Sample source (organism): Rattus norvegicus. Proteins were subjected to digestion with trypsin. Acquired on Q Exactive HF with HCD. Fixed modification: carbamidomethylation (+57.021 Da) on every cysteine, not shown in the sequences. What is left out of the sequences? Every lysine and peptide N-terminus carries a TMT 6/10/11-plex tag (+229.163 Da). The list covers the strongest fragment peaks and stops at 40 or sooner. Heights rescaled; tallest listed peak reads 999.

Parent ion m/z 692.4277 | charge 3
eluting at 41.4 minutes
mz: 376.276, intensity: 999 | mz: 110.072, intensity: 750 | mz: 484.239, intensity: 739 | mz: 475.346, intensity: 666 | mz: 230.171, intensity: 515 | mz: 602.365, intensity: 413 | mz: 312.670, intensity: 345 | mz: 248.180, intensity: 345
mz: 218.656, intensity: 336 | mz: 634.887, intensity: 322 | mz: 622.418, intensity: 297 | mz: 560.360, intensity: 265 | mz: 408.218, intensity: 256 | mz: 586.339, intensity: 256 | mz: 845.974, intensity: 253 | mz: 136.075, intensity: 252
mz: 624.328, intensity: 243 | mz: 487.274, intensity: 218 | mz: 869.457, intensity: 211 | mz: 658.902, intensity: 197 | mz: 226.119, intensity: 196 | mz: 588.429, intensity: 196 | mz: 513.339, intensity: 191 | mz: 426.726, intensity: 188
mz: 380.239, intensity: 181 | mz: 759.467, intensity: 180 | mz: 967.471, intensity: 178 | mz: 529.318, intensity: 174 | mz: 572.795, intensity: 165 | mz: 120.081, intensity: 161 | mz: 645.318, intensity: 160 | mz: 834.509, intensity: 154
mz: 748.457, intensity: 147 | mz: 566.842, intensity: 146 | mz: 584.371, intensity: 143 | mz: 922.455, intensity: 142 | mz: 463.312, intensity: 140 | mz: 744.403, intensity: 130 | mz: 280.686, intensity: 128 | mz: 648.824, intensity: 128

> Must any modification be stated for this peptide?
No, none.

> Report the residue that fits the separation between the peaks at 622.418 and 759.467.
Between the peaks lies a gap of 137.049, matching histidine (H), for which the residue mass is 137.059.

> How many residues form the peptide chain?
12 residues in total.

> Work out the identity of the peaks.
mz,ion
376.28,y1
475.35,y2
622.42,y3
759.47,y4
380.24,y4++
634.89,y9++
566.84,b6++
602.37,b7++
658.90,b8++
110.07,immonium H
120.08,immonium F
136.08,immonium Y
230.17,cleaved tag

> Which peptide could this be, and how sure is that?
KGYPEVALHFVK
P(correct): 99%

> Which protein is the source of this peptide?
Coatomer subunit alpha (Copa, G3V6T1), residues 635 to 646.

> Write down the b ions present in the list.
b6, b7 and b8.